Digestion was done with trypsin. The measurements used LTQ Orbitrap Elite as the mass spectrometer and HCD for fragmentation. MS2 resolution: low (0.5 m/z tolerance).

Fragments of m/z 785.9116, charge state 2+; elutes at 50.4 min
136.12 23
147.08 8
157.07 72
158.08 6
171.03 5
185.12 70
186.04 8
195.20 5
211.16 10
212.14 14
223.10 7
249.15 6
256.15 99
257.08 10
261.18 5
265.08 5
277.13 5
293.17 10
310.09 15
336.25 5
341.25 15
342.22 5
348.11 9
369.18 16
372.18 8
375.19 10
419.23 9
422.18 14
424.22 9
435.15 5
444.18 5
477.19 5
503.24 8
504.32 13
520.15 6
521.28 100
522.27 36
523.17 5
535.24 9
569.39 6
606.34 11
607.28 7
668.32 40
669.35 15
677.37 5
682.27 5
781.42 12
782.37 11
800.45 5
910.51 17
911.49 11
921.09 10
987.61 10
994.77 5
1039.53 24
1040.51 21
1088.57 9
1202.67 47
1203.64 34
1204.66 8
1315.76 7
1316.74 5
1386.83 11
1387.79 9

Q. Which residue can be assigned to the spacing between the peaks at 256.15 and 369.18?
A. The interval measures 113.03 and matches leucine or isoleucine (L/I), residue mass 113.08.

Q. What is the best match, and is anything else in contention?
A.
  AIAIYEEIFPNYK (99%)

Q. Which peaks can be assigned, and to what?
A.
| m/z | ion |
|---|---|
| 136.12 | imm Y |
| 147.08 | y1 |
| 157.07 | a2 |
| 185.12 | b2 |
| 256.15 | b3 |
| 293.17 | y2-NH3 |
| 310.09 | y2 |
| 341.25 | a4 |
| 369.18 | b4 |
| 424.22 | y3 |
| 503.24 | y4-H2O |
| 504.32 | a5 |
| 520.15 | y8++ |
| 521.28 | y4 |
| 522.27 | y4 isotope |
| 668.32 | y5 |
| 669.35 | y5 isotope |
| 781.42 | y6 |
| 910.51 | y7 |
| 911.49 | y7 isotope |
| 1039.53 | y8 |
| 1202.67 | y9 |
| 1203.64 | y9 isotope |
| 1315.76 | y10 |
| 1316.74 | y10 isotope |
| 1386.83 | y11 |
| 1387.79 | y11 isotope |

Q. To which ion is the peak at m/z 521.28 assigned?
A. m/z 521.28 is due to y4, that is, the last 4 residues (PNYK), charge 1+.

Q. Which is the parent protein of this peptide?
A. Tetratricopeptide TPR_2 repeat protein (Ccel_3209, B8I0U3, Ruminiclostridium cellulolyticum), residues 100 to 112.

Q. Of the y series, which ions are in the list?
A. y1, y2, y3, y4, y5, y6, y7, y8, y9, y10 and y11.

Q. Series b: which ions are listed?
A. b2, b3 and b4.